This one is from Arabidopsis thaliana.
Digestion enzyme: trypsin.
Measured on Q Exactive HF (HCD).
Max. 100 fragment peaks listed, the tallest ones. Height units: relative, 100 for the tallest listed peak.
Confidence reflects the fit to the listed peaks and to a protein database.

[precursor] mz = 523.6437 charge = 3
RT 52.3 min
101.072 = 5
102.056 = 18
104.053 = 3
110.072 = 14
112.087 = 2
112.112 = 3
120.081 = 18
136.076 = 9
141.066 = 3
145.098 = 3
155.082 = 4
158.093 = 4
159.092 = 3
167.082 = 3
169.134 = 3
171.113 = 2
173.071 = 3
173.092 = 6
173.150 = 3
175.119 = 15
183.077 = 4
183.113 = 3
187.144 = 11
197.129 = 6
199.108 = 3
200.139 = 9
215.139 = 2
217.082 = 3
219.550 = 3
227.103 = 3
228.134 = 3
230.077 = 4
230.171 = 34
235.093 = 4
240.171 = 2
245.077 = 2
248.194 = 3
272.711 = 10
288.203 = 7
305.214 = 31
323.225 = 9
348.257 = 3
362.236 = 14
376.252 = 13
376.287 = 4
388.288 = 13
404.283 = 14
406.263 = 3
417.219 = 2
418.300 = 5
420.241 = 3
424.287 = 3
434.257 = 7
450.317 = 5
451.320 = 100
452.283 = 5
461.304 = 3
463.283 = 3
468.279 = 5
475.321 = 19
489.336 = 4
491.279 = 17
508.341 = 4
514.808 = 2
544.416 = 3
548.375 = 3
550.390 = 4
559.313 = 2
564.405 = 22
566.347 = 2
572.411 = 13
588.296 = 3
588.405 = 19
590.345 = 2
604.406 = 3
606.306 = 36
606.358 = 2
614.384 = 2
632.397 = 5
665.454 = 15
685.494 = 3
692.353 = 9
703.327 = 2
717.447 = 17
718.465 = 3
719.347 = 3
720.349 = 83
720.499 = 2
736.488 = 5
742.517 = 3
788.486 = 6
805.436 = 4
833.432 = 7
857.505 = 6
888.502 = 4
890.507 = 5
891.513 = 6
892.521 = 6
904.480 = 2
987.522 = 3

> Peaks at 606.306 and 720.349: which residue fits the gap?
Observed 114.043, residue mass 114.043, matched to asparagine (N).

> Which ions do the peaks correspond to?
Imm-E = 102.056; whole tag = 305.214; b1 = 362.236; y1 = 451.320; a2 = 463.283; b2 = 491.279; y2 = 564.405; b3-18 = 588.296; b3 = 606.306; y3 = 665.454; a4 = 692.353; b4-17 = 703.327; b4 = 720.349; y4 = 736.488; a5 = 805.436; b5 = 833.432

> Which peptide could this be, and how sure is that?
{"[TMTpro]-GEDNLATLK[TMTpro]": "99%"}

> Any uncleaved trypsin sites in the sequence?
Count: 0.